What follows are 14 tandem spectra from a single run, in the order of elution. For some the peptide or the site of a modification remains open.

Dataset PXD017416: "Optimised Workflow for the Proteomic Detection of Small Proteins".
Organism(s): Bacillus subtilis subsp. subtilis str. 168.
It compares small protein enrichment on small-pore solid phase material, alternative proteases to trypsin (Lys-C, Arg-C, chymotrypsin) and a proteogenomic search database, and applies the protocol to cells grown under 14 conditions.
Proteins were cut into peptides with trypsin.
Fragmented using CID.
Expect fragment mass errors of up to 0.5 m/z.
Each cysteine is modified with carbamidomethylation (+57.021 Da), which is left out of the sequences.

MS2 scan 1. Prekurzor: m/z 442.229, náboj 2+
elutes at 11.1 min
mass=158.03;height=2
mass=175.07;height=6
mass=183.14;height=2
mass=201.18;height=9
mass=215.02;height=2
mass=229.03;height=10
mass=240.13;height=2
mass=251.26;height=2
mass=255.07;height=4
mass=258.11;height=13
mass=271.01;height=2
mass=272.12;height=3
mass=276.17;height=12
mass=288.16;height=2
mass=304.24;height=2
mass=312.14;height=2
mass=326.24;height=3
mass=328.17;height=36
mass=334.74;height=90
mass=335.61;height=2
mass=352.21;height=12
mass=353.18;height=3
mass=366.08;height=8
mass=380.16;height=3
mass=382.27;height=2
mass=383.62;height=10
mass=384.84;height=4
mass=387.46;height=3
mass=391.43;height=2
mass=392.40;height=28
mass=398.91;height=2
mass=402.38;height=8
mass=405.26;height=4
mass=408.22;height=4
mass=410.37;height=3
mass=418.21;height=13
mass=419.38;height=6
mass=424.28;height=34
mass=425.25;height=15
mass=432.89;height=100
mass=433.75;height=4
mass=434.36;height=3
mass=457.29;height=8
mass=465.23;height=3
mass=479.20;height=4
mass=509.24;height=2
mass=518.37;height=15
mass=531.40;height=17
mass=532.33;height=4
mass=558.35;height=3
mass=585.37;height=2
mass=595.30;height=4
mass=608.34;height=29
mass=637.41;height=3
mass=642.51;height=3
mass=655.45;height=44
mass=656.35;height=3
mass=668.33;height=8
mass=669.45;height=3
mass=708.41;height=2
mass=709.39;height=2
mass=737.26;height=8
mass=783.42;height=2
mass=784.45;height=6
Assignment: VEHLEEK [highly likely]
Order not shown by the fragments: none
Identified fragments: 201.18 a2; 229.03 b2; 258.11 y2-H2O; 276.17 y2; 328.17 y5++; 366.08 b3; 405.26 y3; 432.89 prec-H2O++; 479.20 b4; 518.37 y4; 608.34 b5; 637.41 y5-H2O; 655.45 y5; 656.35 y5 isotope; 737.26 b6; 784.45 y6

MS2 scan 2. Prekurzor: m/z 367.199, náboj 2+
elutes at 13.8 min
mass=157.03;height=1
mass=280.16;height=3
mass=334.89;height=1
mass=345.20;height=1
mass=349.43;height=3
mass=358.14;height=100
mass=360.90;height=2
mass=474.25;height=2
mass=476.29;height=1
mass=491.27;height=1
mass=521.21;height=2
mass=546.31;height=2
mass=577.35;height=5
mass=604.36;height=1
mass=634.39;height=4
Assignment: VGTMTPK [highly likely]
From protein: Small ribosomal subunit protein uS12 (rpsL, P21472); Protein positions: 50-56; Order not shown by the fragments: T3-M4, T5-K7
Identified fragments: 280.16 y5-H2O++; 345.20 y3; 358.14 prec-H2O++; 577.35 y5; 634.39 y6

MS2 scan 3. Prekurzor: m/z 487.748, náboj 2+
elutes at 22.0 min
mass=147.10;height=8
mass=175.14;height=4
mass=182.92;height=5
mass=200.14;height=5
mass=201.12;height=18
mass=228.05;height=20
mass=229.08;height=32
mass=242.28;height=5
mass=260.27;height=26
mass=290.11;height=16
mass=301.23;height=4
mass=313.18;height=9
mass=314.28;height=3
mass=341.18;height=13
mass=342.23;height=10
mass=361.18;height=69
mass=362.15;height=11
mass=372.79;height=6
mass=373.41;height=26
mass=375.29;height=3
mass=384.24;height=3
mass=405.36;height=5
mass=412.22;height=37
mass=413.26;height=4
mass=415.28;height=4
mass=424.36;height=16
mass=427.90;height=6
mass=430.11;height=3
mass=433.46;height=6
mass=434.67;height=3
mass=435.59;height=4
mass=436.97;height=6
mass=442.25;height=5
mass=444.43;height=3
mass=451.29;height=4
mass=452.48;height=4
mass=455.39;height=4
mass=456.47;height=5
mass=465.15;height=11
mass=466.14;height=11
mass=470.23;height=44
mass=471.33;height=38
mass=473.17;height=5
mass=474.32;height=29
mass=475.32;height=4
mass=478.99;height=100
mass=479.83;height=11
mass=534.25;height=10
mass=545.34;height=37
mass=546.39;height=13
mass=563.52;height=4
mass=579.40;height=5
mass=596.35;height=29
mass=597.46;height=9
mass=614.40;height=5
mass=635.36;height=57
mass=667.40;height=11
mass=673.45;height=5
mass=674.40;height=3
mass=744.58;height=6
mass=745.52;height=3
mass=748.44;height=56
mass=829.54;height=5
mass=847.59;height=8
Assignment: ETAQALADR [more likely than not] / SINDAIADR [less likely]
Identified fragments, assuming the first: 175.14 y1; 290.11 y2; 361.18 y3; 362.15 y3 isotope; 412.22 b4-H2O; 430.11 b4; 474.32 y4; 475.32 y4 isotope; 478.99 prec-H2O++; 545.34 y5; 546.39 y5 isotope; 596.35 b6-H2O; 597.46 b6-H2O isotope; 614.40 b6; 667.40 b7-H2O; 673.45 y6

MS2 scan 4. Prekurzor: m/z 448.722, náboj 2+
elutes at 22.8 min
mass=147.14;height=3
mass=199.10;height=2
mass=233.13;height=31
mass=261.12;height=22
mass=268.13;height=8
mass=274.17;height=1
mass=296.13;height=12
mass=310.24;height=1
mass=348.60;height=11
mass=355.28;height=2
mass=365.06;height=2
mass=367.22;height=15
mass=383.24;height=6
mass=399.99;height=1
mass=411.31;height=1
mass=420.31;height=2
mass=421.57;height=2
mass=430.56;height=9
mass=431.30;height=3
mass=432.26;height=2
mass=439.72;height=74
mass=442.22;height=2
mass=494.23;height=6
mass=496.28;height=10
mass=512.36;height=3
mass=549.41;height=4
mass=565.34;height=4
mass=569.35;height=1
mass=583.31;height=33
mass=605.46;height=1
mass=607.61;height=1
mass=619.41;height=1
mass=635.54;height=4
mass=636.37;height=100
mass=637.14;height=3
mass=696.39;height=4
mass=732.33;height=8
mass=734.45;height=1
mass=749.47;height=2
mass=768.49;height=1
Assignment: EAISEGYK [almost certain]
From protein: Aspartokinase 1 (dapG, Q04795); Protein positions: 28-35; Order not shown by the fragments: E1-A2
Identified fragments: 147.14 y1; 296.13 b3-H2O; 310.24 y2; 348.60 y6++; 367.22 y3; 383.24 b4-H2O; 439.72 prec-H2O++; 496.28 y4; 512.36 b5-H2O; 565.34 y5-H2O; 583.31 y5; 696.39 y6; 732.33 b7-H2O; 749.47 y7-H2O

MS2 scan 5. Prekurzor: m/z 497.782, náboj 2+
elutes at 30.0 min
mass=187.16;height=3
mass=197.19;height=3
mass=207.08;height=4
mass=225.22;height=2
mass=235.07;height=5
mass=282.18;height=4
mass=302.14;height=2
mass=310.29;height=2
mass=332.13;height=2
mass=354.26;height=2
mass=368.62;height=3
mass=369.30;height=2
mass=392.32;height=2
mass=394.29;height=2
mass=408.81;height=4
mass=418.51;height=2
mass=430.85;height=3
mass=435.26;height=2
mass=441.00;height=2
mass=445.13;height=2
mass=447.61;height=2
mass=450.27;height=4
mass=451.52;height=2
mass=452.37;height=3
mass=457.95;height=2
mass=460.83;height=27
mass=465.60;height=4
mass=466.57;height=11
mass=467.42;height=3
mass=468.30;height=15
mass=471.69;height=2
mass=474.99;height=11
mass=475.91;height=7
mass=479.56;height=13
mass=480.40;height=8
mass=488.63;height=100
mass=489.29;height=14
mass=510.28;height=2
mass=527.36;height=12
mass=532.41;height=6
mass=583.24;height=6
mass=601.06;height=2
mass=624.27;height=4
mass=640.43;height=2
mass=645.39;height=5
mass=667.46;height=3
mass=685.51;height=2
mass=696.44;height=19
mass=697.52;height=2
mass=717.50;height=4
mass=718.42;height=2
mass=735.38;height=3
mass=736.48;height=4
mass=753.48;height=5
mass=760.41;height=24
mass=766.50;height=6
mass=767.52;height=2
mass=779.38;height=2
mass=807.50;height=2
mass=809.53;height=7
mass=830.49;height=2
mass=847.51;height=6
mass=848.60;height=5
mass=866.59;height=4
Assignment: no confident match

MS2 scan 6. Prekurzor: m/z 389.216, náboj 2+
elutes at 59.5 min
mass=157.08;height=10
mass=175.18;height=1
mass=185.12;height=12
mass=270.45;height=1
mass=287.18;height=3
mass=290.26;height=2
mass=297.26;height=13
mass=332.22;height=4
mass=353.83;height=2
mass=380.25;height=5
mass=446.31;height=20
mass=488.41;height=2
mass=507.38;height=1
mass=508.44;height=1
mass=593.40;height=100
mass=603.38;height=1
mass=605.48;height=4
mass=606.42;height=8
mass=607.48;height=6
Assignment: ALFGVDR [highly likely]
From protein: Ribose import ATP-binding protein RbsA (rbsA, P36947); Protein positions: 296-302; Order not shown by the fragments: A1-L2, G4-V5
Identified fragments: 157.08 y1-H2O or a2; 175.18 y1; 185.12 b2; 290.26 y2; 297.26 y5++; 332.22 b3; 380.25 prec-H2O++; 446.31 y4; 488.41 b5; 593.40 y5; 603.38 b6

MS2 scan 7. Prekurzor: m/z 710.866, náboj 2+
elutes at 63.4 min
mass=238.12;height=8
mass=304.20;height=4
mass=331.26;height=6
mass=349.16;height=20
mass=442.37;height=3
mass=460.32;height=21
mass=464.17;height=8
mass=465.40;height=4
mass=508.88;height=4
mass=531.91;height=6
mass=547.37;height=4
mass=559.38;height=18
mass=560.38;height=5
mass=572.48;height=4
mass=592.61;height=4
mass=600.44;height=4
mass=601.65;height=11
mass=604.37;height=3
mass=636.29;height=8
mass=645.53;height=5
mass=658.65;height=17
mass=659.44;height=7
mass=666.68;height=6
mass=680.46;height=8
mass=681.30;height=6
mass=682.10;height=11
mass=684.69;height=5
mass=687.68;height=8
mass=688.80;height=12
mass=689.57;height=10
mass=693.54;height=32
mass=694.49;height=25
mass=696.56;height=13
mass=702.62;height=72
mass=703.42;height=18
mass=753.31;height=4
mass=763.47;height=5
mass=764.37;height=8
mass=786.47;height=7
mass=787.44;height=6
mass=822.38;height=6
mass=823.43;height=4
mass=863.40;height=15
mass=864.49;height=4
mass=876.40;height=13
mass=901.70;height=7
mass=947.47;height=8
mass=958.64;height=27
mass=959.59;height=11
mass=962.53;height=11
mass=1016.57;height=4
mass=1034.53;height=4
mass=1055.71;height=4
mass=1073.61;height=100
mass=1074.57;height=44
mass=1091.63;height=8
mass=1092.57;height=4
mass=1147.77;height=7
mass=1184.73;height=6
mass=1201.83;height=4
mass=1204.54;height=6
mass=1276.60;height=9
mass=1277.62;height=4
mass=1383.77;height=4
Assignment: unknown

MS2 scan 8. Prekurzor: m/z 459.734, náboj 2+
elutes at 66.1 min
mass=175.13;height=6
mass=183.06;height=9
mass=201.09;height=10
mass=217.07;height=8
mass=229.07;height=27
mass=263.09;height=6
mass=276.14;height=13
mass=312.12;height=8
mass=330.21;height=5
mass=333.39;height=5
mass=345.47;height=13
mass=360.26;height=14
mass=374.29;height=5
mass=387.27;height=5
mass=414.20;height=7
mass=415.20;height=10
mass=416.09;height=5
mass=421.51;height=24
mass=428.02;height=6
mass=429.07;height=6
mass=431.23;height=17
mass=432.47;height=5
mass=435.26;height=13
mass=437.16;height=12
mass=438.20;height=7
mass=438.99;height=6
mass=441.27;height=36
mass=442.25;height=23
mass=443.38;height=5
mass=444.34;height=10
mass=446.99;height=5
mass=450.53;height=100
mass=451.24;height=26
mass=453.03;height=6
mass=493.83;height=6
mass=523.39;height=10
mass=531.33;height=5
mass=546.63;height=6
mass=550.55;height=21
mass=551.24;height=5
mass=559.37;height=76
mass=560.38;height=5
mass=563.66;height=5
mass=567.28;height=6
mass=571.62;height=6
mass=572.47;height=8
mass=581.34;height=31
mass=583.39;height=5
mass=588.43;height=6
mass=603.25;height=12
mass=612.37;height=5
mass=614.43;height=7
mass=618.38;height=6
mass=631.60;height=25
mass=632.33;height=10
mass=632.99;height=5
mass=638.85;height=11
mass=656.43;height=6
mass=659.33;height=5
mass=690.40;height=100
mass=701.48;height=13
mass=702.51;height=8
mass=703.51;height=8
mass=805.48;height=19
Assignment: LDMPDSLK [more likely than not]
Identified fragments: 201.09 a2; 229.07 b2; 330.21 y3-NH3; 360.26 b3; 444.34 y4-H2O; 450.53 prec-H2O++; 559.37 y5; 560.38 y5 isotope; 659.33 b6; 690.40 y6; 805.48 y7

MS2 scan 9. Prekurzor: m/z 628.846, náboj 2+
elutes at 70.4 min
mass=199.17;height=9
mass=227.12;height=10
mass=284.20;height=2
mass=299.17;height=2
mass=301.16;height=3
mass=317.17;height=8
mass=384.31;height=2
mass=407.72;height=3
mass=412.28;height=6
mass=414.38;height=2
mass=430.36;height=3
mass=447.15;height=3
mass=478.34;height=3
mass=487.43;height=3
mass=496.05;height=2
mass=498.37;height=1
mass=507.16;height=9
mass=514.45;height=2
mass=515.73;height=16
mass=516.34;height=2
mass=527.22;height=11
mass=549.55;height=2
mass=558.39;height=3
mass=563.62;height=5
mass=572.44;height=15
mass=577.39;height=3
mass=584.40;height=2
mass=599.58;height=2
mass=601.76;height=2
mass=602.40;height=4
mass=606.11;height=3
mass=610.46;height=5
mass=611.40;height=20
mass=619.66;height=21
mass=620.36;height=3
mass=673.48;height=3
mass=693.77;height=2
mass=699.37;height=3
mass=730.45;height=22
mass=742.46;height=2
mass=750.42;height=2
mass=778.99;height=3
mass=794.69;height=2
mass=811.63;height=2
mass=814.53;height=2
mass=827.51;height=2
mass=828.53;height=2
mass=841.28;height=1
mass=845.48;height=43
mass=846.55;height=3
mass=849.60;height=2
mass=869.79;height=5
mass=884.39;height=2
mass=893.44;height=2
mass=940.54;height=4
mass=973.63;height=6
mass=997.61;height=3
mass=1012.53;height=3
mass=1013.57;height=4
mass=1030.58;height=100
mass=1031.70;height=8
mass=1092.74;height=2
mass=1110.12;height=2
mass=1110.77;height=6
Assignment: no confident match

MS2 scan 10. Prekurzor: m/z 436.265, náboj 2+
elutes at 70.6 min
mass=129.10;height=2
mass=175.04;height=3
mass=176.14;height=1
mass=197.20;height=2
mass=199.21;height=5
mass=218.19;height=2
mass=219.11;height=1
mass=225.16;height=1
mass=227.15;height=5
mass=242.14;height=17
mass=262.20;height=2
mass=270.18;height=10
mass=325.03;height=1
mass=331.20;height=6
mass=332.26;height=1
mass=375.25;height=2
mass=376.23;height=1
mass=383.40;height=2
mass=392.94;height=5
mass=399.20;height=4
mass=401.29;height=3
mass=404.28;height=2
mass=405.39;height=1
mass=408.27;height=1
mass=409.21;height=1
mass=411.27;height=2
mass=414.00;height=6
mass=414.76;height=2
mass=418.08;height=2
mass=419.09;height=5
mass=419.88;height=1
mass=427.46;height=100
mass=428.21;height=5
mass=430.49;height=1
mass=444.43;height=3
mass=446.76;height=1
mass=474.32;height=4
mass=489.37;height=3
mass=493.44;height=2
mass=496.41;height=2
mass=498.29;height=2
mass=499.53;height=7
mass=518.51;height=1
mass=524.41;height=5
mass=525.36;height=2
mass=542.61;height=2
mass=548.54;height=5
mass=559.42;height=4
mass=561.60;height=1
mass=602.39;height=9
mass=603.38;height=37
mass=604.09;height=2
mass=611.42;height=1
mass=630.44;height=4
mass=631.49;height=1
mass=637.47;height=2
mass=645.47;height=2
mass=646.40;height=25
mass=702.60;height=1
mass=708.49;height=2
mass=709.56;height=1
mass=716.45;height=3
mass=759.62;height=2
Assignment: QLADILAK [more likely than not]
Identified fragments: 218.19 y2; 242.14 b2; 331.20 y3; 411.27 b4-NH3; 427.46 prec-H2O++; 428.21 b4; 444.43 y4; 559.42 y5; 630.44 y6; 631.49 y6 isotope; 637.47 b6-NH3

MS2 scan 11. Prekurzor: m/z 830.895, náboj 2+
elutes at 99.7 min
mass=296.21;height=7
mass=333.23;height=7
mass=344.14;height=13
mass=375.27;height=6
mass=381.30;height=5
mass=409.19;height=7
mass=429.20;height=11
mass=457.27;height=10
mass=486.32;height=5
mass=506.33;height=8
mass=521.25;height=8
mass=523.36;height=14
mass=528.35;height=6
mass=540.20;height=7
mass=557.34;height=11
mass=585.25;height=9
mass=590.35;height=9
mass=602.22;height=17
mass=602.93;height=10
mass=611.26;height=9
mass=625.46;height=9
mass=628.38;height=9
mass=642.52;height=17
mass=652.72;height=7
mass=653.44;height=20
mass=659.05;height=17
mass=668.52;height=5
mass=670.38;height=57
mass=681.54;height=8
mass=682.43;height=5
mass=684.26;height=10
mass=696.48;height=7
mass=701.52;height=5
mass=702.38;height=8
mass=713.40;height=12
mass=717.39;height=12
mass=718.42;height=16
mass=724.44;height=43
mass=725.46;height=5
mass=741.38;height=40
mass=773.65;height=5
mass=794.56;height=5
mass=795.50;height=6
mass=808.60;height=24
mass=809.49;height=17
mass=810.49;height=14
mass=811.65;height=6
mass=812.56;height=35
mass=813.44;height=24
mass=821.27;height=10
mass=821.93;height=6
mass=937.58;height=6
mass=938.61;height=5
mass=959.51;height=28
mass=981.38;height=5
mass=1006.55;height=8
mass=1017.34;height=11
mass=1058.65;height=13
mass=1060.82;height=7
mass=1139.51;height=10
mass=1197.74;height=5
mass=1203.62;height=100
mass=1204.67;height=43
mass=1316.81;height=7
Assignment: EDGDWVQIQLGSGEK [more likely than not]
Identified fragments: 333.23 y3; 585.25 b5-H2O; 590.35 y6; 684.26 b6-H2O; 701.52 y7-NH3; 702.38 b6; 718.42 y7; 821.93 prec-H2O++; 959.51 y9; 1058.65 y10

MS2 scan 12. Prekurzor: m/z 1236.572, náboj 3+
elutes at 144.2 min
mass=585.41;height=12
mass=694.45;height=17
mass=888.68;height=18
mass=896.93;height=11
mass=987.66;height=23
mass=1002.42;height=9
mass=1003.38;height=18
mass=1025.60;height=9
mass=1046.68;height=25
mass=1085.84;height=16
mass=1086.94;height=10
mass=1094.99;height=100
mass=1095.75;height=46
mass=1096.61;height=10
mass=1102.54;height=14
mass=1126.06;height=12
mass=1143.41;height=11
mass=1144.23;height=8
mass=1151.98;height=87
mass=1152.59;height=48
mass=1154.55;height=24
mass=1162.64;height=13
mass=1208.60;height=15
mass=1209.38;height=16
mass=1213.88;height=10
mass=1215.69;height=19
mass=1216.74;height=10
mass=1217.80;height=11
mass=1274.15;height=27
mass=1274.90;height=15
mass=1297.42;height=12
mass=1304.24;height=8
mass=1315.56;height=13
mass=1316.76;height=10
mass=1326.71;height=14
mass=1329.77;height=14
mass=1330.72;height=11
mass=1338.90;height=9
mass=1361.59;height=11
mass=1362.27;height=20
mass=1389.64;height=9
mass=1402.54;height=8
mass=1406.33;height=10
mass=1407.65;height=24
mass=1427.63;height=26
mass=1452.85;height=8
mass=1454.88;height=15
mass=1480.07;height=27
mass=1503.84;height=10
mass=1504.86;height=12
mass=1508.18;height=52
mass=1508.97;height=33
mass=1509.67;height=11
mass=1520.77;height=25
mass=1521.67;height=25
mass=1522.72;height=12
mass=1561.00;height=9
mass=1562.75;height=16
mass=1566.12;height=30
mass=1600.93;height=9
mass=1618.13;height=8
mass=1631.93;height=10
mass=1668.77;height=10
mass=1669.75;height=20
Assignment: FGENMDGPWQMINPSPDVQLHVIDVSSEPDPEK [highly likely]
From protein: Dimodular nonribosomal peptide synthase (dhbF, P45745); Protein positions: 66-98; Order not shown by the fragments: F1-D6, G7-Q10, P14-D17, V18-V22, S26-E28, P29-K33
Identified fragments: 585.41 y5; 694.45 b6; 888.68 y8; 896.93 y16++; 987.66 y9; 1094.99 y20++; 1102.54 y10; 1151.98 y21++; 1162.64 b10; 1208.60 y22++; 1215.69 y11; 1216.74 y11 isotope; 1361.59 b24++; 1402.54 b25-NH3++; 1508.18 y27++; 1520.77 b13; 1521.67 b13 isotope

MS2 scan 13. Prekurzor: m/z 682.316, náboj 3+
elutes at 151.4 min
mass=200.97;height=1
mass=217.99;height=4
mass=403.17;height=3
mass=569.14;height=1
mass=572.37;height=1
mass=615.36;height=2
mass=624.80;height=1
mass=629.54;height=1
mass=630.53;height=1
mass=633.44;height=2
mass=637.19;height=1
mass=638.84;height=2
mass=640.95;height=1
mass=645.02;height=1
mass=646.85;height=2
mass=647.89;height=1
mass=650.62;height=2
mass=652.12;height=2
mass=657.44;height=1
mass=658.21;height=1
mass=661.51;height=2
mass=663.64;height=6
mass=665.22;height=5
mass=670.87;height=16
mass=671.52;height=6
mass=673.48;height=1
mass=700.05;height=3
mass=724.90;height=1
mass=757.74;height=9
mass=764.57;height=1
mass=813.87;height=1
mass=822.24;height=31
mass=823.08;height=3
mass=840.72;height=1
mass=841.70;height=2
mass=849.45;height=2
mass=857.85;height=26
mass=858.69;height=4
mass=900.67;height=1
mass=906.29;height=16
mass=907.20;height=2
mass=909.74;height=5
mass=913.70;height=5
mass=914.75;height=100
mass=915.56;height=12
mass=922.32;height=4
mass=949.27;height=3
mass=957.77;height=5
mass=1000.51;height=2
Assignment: unassigned

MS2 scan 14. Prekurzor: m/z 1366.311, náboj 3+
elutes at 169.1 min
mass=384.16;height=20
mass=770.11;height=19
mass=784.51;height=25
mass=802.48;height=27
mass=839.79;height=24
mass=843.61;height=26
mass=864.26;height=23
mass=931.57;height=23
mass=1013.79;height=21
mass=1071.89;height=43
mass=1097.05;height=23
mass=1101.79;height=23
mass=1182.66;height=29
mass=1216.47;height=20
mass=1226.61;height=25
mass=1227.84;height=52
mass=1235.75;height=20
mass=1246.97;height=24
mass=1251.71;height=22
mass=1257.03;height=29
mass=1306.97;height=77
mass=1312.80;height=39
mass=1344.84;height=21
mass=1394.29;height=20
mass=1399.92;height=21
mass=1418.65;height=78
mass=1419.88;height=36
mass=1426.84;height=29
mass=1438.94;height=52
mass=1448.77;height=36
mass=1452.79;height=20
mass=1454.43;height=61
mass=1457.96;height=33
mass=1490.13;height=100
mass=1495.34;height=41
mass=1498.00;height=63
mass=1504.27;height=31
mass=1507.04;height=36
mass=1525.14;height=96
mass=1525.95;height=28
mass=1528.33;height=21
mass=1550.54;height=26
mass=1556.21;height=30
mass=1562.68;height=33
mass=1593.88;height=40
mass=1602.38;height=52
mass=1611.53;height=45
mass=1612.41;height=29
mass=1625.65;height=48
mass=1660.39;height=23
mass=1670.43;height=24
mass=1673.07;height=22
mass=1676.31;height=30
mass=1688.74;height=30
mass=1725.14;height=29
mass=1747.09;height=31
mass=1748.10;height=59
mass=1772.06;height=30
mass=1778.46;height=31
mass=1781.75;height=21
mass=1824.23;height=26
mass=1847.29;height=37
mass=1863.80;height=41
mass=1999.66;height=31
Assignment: no reliable match